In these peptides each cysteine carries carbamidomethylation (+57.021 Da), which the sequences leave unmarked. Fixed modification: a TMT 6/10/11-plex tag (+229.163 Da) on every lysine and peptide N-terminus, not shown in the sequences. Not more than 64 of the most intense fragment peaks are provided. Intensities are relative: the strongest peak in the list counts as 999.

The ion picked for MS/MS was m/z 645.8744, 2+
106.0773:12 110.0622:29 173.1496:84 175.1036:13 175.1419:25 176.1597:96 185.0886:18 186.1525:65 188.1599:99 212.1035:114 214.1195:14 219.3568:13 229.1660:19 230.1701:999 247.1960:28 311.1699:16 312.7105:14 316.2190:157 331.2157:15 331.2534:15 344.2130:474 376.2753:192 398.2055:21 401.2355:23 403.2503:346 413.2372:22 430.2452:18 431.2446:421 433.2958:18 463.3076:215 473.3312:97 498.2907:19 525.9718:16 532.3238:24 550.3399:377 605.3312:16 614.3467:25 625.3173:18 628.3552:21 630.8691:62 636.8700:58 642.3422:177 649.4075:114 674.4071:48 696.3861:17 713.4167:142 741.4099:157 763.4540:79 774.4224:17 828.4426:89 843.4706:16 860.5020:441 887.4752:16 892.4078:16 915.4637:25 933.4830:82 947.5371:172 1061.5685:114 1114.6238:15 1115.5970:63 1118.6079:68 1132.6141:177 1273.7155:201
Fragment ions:
376.2753 y1
463.3076 y2
550.3399 y3
649.4075 y4
763.4540 y5
860.5020 y6
947.5371 y7
344.2130 b1
431.2446 b2
642.3422 b4
741.4099 b5
828.4426 b6
532.3238 y3-18
843.4706 y6-17
413.2372 b2-18
625.3173 b4-17
316.2190 a1
403.2503 a2
614.3467 a4
713.4167 a5
636.8700 precursor-18^2+
212.1035 internal PN
214.1195 internal NV
311.1699 internal PNV
398.2055 internal SPNV
230.1701 intact tag
Best candidate: NSPNVSSK, probability 0.99
Chemical formula: C49[13C]8H97N13[15N]2O18; Calculated mass: 1289.7345 Da; Mass error: -0.2 ppm; Intensity explained: 74%; Taxon: Homo sapiens

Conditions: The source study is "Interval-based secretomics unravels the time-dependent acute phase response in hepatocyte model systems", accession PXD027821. Sample source (organism): Homo sapiens. Conditions of this sample: material: secretome (cell culture supernatant). Digestion was done with trypsin. MS used: Q Exactive.